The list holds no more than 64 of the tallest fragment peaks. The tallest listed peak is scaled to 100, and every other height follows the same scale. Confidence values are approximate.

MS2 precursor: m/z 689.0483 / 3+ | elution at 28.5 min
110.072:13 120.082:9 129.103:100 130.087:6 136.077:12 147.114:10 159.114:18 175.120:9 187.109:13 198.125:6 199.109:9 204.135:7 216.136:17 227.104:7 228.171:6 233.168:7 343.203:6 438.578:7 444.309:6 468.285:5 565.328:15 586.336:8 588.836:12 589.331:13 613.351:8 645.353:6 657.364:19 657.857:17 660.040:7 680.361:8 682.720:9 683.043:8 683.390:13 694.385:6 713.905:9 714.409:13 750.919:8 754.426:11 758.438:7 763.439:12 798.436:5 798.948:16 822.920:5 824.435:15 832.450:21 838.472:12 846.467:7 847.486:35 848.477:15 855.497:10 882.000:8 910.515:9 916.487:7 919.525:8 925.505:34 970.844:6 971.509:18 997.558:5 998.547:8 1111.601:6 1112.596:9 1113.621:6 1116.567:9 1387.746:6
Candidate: SKSVYLTDEGVKLAEQLGK 99%
PTMs: none
Formula: C91H153N23O31
Explained intensity: 42%
Backbone bonds with an ion: 12 of 18
Precursor neutral mass: 2064.123 Da
Stretches of unproven order: T7-D8, E9-K12, A14-Q16
Fragment ions: y(1)-H2O 129.103; y(1)-NH3 130.087; imm Y 136.077; y(1) 147.114; y(3)++ 159.114; y(2)-NH3 187.109; b(2)-H2O 198.125; b(2)-NH3 199.109; y(2) 204.135; b(2) 216.136; y(11)++ 586.336; y(6) 645.353; y(18)+++ 660.040; prec-H2O+++ 683.043; y(13)++ 694.385; y(14)++ 750.919; y(7) 758.438; y(15)++ 832.450; y(16)++ 882.000; y(17)-H2O++ 916.487; y(17)++ 925.505; y(13) 1387.746

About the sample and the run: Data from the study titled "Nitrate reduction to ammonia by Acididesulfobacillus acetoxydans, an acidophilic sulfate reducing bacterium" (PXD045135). organism=Acididesulfobacillus acetoxydans. Experimental condition: strain: DSM 29876; material: cells; medium: anoxic basal medium with glycerol and yeast extract; time: mid-exponential phase; treatment: nitrate as electron acceptor (20 mM nitrate). Digestion of the proteins employed trypsin. Measured on Orbitrap Exploris 480 (HCD).